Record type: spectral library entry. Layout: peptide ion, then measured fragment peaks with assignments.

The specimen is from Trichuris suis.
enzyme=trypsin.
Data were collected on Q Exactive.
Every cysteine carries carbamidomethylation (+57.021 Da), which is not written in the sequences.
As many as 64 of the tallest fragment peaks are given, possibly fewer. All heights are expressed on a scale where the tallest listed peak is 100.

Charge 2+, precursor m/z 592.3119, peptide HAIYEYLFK
<pre>
(84.045,6) (E-H2O immonium)
(84.081,29) (K-NH3 immonium)
(86.097,100) (L/I immonium)
(87.056,6)
(88.040,10)
(102.055,5) (E immonium)
(110.072,58) (H immonium)
(120.081,51) (F immonium)
(129.102,34) (y1-H2O)
(130.086,16) (y1-NH3)
(136.076,38) (Y immonium)
(141.102,8)
(147.113,26) (y1)
(155.118,12)
(157.134,5)
(159.091,7)
(169.097,10)
(171.113,4)
(175.119,11)
(181.110,10) (a2)
(183.113,14)
(183.149,5)
(185.165,5)
(191.118,5)
(199.108,4)
(200.139,75)
(201.123,5)
(209.104,19) (b2)
(210.025,6)
(228.135,16)
(229.116,5)
(233.166,6)
(235.120,8)
(240.135,6)
(245.076,9)
(251.150,4)
(258.145,9)
(260.197,7)
(276.154,6)
(282.181,9)
(293.111,4) (YE internal)
(294.181,9) (y2)
(304.177,6) (b3-H2O)
(322.189,6) (b3)
(343.161,5)
(344.144,11)
(353.220,4)
(390.198,4)
(391.182,5)
(406.197,4) (IYE internal)
(428.287,41)
(456.177,4) (YEY internal)
(499.324,16)
(504.267,4)
(531.290,4)
(612.408,11)
(614.294,9) (b5)
(651.337,4)
(711.477,6)
(717.369,7)
(722.378,4)
(777.357,9) (b6)
(840.522,4)
(955.548,12)
</pre>
Match confidence: very strong

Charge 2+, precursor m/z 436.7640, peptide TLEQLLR
<pre>
(69.071,3)
(70.066,34)
(72.081,24)
(74.061,12) (a1)
(84.045,11) (E-H2O immonium)
(84.081,19)
(85.040,4)
(86.097,100) (L/I immonium)
(87.056,4)
(88.040,17)
(100.113,28)
(101.071,13) (Q immonium)
(102.055,8) (E immonium)
(104.053,4)
(110.072,32)
(112.087,4) (R-NH3 immonium)
(116.071,3)
(120.081,52)
(127.051,6)
(129.067,4)
(129.102,15)
(130.086,8)
(136.076,41)
(141.102,3)
(143.118,7)
(145.061,8)
(147.113,8)
(157.133,4)
(158.092,6) (y1-NH3)
(159.093,3)
(169.134,3)
(173.056,5)
(173.129,4)
(175.119,42) (y1)
(185.164,6)
(187.144,99) (a2)
(197.129,4) (b2-H2O)
(201.124,4)
(204.135,3)
(207.112,4)
(209.035,6)
(215.139,19) (b2)
(240.098,4) (EQ-H2O internal)
(248.115,10)
(251.150,3)
(258.110,3) (EQ internal)
(266.125,19)
(267.118,4)
(271.177,6) (y2-NH3)
(288.203,20) (y2)
(295.152,3)
(323.147,5)
(353.181,4) (LEQ-H2O internal)
(371.193,3) (LEQ internal)
(401.287,7) (y3)
(408.233,4)
(409.219,5)
(417.249,5)
(512.320,5) (y4-NH3)
(529.346,18) (y4)
(564.312,6)
(640.382,5) (y5-H2O)
(658.388,37) (y5)
(744.443,5)
</pre>
Match confidence: very strong